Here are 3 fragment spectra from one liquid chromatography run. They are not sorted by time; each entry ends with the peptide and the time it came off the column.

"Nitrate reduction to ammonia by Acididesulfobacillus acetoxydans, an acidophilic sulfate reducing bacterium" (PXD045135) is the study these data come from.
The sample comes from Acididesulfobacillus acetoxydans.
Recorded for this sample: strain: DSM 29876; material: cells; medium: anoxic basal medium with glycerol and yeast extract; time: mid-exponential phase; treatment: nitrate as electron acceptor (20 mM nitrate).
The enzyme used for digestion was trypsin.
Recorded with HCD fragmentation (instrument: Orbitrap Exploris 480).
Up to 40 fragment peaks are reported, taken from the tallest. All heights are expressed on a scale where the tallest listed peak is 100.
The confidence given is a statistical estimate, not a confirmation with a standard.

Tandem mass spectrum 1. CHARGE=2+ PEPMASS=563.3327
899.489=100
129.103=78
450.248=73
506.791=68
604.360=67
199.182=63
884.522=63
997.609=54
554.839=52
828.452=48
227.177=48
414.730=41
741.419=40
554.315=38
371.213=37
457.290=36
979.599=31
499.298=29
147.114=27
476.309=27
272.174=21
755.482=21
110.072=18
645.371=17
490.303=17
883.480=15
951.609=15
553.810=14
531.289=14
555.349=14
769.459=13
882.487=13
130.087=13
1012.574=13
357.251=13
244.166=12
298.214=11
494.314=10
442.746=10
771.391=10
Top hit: ILASHFGRPK
Estimated confidence: confident
Peak labels: 110.072 [imm(H)], 129.103 [y1-H2O], 130.087 [y1-NH3], 147.114 [y1], 199.182 [a2], 227.177 [b2], 244.166 [y2], 298.214 [b3], 371.213 [y6(2+)], 414.730 [y7(2+)], 450.248 [y8(2+)], 457.290 [y4], 506.791 [y9(2+)], 604.360 [y5], 741.419 [y6], 828.452 [y7], 899.489 [y8], 1012.574 [y9]
RT: 11.7 min

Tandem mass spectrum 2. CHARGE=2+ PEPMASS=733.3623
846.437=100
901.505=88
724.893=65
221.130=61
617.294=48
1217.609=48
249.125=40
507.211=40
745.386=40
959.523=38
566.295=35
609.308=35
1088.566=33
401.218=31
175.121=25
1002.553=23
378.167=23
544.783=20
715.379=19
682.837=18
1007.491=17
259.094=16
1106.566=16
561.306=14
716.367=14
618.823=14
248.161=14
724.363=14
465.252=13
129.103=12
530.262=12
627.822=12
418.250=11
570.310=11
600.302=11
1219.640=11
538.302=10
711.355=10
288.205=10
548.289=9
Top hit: TFEEITKSEPER
Estimated confidence: confident
Peak labels: 175.121 [y1], 221.130 [a2], 249.125 [b2], 259.094 [int(EE)], 378.167 [b3], 401.218 [y3], 507.211 [b4], 530.262 [y4], 544.783 [y9(2+)], 600.302 [y10-H2O(2+)], 609.308 [y10(2+)], 617.294 [y5], 682.837 [y11(2+)], 724.363 [precursor-H2O(2+)], 745.386 [y6], 846.437 [y7], 959.523 [y8], 1088.566 [y9], 1217.609 [y10]
RT: 13.2 min

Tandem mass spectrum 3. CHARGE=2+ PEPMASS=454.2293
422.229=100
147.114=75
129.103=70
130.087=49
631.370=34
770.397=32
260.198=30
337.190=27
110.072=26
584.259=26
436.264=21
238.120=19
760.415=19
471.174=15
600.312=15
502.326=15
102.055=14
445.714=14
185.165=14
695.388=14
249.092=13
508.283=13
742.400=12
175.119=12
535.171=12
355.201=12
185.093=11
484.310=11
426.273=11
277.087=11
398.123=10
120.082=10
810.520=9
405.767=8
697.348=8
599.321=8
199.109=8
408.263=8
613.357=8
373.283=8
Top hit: M(ox)EEELLK
Estimated confidence: confident
Peak labels: 102.055 [imm(E)], 129.103 [y1-H2O], 130.087 [y1-NH3], 147.114 [y1], 249.092 [a2], 260.198 [y2], 277.087 [b2], 373.283 [y3], 422.229 [precursor-CH4SO(2+)], 445.714 [precursor-NH3(2+)], 471.174 [b4-CH4SO], 502.326 [y4], 535.171 [b4], 584.259 [b5-CH4SO], 613.357 [y5-H2O], 631.370 [y5], 697.348 [b6-CH4SO], 742.400 [y6-H2O], 760.415 [y6]
RT: 11.8 min